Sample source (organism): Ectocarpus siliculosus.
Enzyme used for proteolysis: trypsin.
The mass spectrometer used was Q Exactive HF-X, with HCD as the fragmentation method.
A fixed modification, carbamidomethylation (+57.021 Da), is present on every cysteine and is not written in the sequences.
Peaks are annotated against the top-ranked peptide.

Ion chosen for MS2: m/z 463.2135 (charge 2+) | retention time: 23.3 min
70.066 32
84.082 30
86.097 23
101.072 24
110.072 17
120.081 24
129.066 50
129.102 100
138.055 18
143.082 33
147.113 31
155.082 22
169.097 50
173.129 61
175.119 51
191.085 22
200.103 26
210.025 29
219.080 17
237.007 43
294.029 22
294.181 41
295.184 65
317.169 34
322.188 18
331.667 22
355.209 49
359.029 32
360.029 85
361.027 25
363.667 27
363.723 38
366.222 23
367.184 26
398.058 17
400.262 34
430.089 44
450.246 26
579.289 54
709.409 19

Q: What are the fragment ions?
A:
y1 +R	175.12
y2 +F	322.19
y3 +Q	450.25
y4 +E	579.29
y5^2+ +M[Oxidation]	363.67
b2 +AG	129.07
b3 +A	200.10
y5-CH4SO^2+	331.67
a2	101.07
Imm-F	120.08

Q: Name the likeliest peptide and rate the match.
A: AGAM[Oxidation]EQFR
Probability: 99%
Alternative assignments: -